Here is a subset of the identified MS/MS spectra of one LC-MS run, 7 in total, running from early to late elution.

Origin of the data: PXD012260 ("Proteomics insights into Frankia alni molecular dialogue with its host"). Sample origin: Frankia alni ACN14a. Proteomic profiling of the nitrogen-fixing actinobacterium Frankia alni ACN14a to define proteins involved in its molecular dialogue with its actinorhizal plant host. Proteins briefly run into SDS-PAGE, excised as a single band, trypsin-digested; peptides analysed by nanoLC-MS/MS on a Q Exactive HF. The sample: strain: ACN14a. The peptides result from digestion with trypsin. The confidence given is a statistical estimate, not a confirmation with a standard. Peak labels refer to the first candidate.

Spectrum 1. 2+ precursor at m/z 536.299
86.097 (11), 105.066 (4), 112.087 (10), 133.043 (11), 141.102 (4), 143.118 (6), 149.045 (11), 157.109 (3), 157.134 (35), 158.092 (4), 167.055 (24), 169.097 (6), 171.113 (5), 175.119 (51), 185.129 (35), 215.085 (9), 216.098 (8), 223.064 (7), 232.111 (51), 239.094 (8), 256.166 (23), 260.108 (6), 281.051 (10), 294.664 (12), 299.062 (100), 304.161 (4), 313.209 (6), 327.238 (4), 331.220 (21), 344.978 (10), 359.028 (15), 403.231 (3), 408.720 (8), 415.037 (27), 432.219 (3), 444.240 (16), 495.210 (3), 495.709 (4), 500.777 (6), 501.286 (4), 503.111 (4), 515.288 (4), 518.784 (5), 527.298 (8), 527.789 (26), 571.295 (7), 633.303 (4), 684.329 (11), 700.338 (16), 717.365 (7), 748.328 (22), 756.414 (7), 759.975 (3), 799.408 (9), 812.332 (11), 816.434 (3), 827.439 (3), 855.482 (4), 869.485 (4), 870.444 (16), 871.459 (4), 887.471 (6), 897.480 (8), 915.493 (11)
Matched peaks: [(175.119, "y1"), (331.220, "y2"), (294.664, "y4++"), (717.365, "y5"), (816.434, "y6"), (408.720, "y6++"), (887.471, "y7"), (444.240, "y7++"), (500.777, "y8++"), (185.129, "b2"), (256.166, "b3"), (897.480, "b8"), (157.109, "y1-H2O"), (158.092, "y1-NH3"), (313.209, "y2-H2O"), (571.295, "y4-NH3"), (700.338, "y5-NH3"), (799.408, "y6-NH3"), (870.444, "y7-NH3"), (157.134, "a2"), (869.485, "a8"), (527.298, "precursor-H2O++"), (527.789, "precursor-NH3++"), (143.118, "int. AV-CO"), (171.113, "int. AV"), (86.097, "imm L/I"), (112.087, "imm R-NH3")]
Suggested sequence: ALAVEQERR
Probability correct: 0.99

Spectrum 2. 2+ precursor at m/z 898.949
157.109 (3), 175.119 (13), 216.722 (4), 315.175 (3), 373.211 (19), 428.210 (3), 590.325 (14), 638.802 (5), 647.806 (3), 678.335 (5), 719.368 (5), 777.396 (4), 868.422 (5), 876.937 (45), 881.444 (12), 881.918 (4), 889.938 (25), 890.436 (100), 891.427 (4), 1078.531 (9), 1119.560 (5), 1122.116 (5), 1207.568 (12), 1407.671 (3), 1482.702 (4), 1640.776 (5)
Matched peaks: [(175.119, "y1"), (590.325, "y5"), (719.368, "y6"), (1119.560, "y10"), (1482.702, "y13"), (1640.776, "y15"), (315.175, "b3"), (678.335, "b6"), (777.396, "b7"), (1078.531, "b10"), (1207.568, "b11"), (647.806, "b12++"), (1407.671, "b13"), (157.109, "y1-H2O"), (638.802, "b12-H2O++"), (889.938, "precursor-H2O++"), (890.436, "precursor-NH3++")]
Suggested sequence: RGTPHEVATEESLNTR
Probability correct: 0.99

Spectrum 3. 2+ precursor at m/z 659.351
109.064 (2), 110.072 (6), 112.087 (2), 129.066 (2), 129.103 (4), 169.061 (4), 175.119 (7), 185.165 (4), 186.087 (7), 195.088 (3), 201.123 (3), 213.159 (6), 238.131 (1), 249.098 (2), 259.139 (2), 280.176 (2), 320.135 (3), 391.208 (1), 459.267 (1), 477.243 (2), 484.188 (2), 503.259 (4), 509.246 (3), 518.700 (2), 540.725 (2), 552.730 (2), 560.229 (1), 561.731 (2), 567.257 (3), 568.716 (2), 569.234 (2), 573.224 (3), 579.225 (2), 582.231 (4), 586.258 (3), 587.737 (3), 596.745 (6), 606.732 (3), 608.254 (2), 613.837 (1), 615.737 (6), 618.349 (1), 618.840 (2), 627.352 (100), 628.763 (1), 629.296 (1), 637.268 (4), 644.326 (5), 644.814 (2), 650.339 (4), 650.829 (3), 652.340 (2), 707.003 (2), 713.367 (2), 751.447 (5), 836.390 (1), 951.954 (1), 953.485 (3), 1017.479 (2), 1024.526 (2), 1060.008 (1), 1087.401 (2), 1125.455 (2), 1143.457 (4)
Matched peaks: [(175.119, "y1"), (567.257, "y5"), (213.159, "b2"), (751.447, "b7"), (259.139, "y2-NH3"), (503.259, "y5-CH4SO"), (1017.479, "y9-NH3"), (509.246, "y9-NH3++"), (1024.526, "b10-H2O"), (185.165, "a2"), (627.352, "precursor-CH4SO++"), (650.339, "precursor-H2O++"), (650.829, "precursor-NH3++"), (112.087, "imm R-NH3")]
Suggested sequence: VLAPVRDSGM[+15.9949]TR
Probability correct: 0.90

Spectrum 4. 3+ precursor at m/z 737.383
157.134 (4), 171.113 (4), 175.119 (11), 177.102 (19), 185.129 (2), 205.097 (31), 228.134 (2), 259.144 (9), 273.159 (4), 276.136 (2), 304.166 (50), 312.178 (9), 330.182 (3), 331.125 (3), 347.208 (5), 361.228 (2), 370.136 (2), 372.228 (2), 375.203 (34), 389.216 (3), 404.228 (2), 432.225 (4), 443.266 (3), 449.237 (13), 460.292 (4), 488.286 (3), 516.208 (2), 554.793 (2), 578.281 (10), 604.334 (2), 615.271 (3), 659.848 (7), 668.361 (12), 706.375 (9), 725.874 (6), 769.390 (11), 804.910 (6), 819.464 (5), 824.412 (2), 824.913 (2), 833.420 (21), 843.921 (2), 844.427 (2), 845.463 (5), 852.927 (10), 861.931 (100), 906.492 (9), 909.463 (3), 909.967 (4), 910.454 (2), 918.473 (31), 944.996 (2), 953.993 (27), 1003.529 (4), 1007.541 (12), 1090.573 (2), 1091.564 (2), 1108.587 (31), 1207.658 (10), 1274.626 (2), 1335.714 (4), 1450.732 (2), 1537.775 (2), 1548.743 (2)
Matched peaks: [(175.119, "y1"), (312.178, "y2"), (449.237, "y3"), (578.281, "y4"), (706.375, "y5"), (819.464, "y6"), (906.492, "y7"), (1007.541, "y8"), (1108.587, "y9"), (554.793, "y9++"), (1207.658, "y10"), (604.334, "y10++"), (1335.714, "y11"), (668.361, "y11++"), (1450.732, "y12"), (725.874, "y12++"), (1537.775, "y13"), (769.390, "y13++"), (804.910, "y14++"), (833.420, "y15++"), (861.931, "y16++"), (918.473, "y17++"), (953.993, "y18++"), (1003.529, "y19++"), (205.097, "b2"), (304.166, "b3"), (375.203, "b4"), (488.286, "b5"), (1090.573, "y9-H2O"), (1091.564, "y9-NH3"), (659.848, "y11-NH3++"), (824.412, "y15-H2O++"), (824.913, "y15-NH3++"), (852.927, "y16-H2O++"), (909.463, "y17-H2O++"), (909.967, "y17-NH3++"), (177.102, "a2"), (347.208, "a4"), (460.292, "a5"), (157.134, "int. AI-CO"), (171.113, "int. VA"), (185.129, "int. AI"), (228.134, "int. QV"), (331.125, "int. SDQ")]
Suggested sequence: GFVAIGGASDQVTTSLKEHHR
Probability correct: 0.99

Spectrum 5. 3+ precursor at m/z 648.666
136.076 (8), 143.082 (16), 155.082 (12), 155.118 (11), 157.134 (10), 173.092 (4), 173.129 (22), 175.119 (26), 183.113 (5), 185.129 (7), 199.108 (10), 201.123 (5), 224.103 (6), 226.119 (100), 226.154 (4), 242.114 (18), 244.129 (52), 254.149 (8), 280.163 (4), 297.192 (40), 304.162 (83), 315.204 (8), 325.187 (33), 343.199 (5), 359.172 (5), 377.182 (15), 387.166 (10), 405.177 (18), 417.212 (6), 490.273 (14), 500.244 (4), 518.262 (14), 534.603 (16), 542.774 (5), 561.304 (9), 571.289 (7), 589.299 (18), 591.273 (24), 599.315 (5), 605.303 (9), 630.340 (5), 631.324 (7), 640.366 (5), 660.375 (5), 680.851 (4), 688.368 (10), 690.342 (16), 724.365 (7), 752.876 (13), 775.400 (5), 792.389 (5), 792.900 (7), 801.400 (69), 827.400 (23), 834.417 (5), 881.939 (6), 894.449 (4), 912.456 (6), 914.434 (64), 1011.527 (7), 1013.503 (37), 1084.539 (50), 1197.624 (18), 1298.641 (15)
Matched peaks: [(175.119, "y1"), (304.162, "y2"), (591.273, "y5"), (690.342, "y6"), (827.400, "y7"), (914.434, "y8"), (1013.503, "y9"), (1084.539, "y10"), (542.774, "y10++"), (1197.624, "y11"), (599.315, "y11++"), (680.851, "y12++"), (724.365, "y13++"), (752.876, "y14++"), (801.400, "y15++"), (143.082, "b2"), (244.129, "b3"), (343.199, "b4"), (792.389, "y15-H2O++"), (226.119, "b3-H2O"), (325.187, "b4-H2O"), (315.204, "a4"), (155.082, "int. PG"), (157.134, "int. LA-CO"), (173.092, "int. AT"), (173.129, "int. TV-CO"), (183.113, "int. TV-H2O"), (185.129, "int. LA"), (201.123, "int. TV"), (224.103, "int. PGS-H2O"), (242.114, "int. PGS"), (254.149, "int. VPG"), (405.177, "int. PGSY"), (518.262, "int. PGSYL"), (589.299, "int. PGSYLA"), (136.076, "imm Y")]
Suggested sequence: AATVPGSYLAVSHVTADER
Probability correct: 0.99

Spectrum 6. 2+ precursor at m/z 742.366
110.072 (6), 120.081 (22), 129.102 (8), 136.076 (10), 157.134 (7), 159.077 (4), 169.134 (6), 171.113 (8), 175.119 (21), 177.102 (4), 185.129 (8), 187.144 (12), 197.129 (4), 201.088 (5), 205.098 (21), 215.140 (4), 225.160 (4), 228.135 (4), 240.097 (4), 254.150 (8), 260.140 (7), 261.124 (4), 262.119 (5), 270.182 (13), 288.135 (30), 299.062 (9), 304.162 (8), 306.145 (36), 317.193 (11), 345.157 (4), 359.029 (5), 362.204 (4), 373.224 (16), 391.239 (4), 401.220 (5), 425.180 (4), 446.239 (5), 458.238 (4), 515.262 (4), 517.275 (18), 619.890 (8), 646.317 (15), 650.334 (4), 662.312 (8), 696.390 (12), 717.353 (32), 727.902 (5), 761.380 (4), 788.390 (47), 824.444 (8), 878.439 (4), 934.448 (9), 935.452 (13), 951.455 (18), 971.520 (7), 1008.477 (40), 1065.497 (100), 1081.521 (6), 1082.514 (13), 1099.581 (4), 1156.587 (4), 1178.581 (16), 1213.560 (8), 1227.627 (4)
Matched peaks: [(175.119, "y1"), (317.193, "y3"), (446.239, "y4"), (517.275, "y5"), (646.317, "y6"), (717.353, "y7"), (788.390, "y8"), (951.455, "y9"), (1008.477, "y10"), (1065.497, "y11"), (1178.581, "y12"), (205.098, "b2"), (306.145, "b3"), (288.135, "b3-H2O"), (401.220, "b4-H2O"), (458.238, "b5-H2O"), (515.262, "b6-H2O"), (177.102, "a2"), (159.077, "int. GT"), (187.144, "int. TL-CO"), (197.129, "int. TL-H2O"), (201.088, "int. AE"), (215.140, "int. TL"), (228.135, "int. LGG"), (120.081, "imm F"), (136.076, "imm Y")]
Suggested sequence: FGTLGGYAAEAEAAR
Probability correct: 0.99
Further peaks fit a co-eluting peptide: IGVMFGSPETTTGGK, 2+, precursor 741.37. Ions: b2 171.113, b3 270.182, y4 362.204, y10 934.448, y11 1081.521

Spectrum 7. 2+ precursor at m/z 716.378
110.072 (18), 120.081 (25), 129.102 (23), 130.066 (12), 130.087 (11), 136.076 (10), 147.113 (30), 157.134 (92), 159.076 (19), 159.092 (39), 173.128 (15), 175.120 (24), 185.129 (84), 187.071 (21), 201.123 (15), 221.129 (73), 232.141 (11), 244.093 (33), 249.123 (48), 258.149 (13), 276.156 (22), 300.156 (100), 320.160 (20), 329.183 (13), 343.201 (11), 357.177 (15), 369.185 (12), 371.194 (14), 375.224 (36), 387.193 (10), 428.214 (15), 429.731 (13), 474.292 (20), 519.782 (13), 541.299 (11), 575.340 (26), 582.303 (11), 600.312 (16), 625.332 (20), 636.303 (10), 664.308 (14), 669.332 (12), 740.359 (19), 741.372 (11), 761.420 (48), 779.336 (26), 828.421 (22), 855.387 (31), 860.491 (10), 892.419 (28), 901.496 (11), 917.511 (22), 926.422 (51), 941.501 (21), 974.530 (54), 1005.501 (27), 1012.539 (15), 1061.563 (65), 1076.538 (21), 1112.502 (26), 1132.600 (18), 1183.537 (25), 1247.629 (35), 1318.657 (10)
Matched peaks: [(147.113, "y1"), (276.156, "y2"), (375.224, "y3"), (474.292, "y4"), (575.340, "y5"), (761.420, "y6"), (860.491, "y7"), (917.511, "y8"), (974.530, "y9"), (1061.563, "y10"), (1132.600, "y11"), (1247.629, "y12"), (1318.657, "y13"), (185.129, "b2"), (300.156, "b3"), (371.194, "b4"), (129.102, "y1-H2O"), (130.087, "y1-NH3"), (157.134, "a2"), (159.076, "int. AS"), (173.128, "int. TV-CO"), (187.071, "int. AD"), (201.123, "int. TV"), (159.092, "imm W")]
Suggested sequence: LADASGGVWTVVEK
Probability correct: 0.99
Further peaks fit a co-eluting peptide: TFAWADDSTYVR, 2+, precursor 716.33. Ions: y1 175.120, b2 249.123, b3 320.160, y5 625.332, y6 740.359, y7 855.387, y8 926.422, y9 1112.502, y10 1183.537